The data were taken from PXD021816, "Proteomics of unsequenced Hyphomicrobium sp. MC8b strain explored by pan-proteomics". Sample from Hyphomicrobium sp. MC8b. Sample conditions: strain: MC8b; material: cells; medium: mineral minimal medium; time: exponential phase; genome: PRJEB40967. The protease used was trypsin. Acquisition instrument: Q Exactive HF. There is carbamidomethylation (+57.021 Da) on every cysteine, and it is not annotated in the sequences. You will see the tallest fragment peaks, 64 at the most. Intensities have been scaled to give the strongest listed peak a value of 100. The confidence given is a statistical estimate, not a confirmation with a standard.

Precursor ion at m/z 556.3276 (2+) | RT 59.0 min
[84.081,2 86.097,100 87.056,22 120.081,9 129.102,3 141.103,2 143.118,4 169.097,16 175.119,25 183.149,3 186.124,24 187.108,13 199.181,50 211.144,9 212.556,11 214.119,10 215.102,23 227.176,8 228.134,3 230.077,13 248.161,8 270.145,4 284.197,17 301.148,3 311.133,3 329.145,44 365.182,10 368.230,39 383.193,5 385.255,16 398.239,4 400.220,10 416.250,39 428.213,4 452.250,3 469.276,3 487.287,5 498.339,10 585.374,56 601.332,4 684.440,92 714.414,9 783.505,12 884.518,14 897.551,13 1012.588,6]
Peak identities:
175.119: y1 +R
385.255: y3 +PL
498.339: y4 +L
585.374: y5 +S
684.440: y6 +V
783.505: y7 +V
897.551: y8 +N
1012.588: y9 +D
215.102: b2 +VD
329.145: b3 +N
428.213: b4 +V
368.230: y3-NH3
311.133: b3-H2O
187.108: a2
301.148: a3
400.220: a4
183.149: internal LP-CO
186.124: internal NV-CO
211.144: internal LP
214.119: internal NV
230.077: internal DN
86.097: imm. L/I
87.056: imm. N
Peptide: VDNVVSLPLR
Match probability: 0.99
Mods: none
Formula: C49H86N14O15
Mass error: +0.8 ppm
Intensity explained: 70%
Bonds covered: 8 of 9
Measured neutral mass: 1110.641 Da
Likely co-fragmented peptide: IIGLLNAPATK/2 at m/z 555.85, with b2 227.176, y2 248.161, b3 284.197, y4 416.250, y5 487.287, y6 601.332, y7 714.414, y9 884.518